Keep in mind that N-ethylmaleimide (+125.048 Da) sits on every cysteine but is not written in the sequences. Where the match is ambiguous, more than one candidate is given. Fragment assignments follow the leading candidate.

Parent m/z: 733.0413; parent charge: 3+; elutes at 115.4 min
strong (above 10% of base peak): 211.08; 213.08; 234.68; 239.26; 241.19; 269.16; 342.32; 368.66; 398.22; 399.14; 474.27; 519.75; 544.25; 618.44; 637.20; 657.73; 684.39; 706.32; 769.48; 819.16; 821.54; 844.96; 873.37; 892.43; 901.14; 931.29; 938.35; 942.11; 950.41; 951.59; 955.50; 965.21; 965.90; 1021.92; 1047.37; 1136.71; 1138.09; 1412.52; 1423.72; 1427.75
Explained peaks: y4 at 474.27 | y6 at 684.39 | y7 at 821.54 | y8 at 950.41 | y9 at 1136.71 | y10++ at 637.20 | y12++ at 769.48 | y13++ at 819.16 | y15++ at 965.21 | y16++ at 1021.92 | b2 at 269.16 | b3 at 398.22 | b15++ at 955.50 | b4-NH3 at 544.25 | a2 at 241.19 | y8 isotope at 951.59
Best hit: (+42.01)-LLEYVYTHWEHPLDALR
ID confidence: medium
Also possible: none close

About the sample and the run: The study's record names Homo sapiens and Mus musculus. The sample: extract: in-gel tryptic digest. Digestion enzyme: trypsin. Acquired on Orbitrap Fusion Lumos with HCD. Low-resolution MS/MS; allow 0.5 m/z on fragment masses.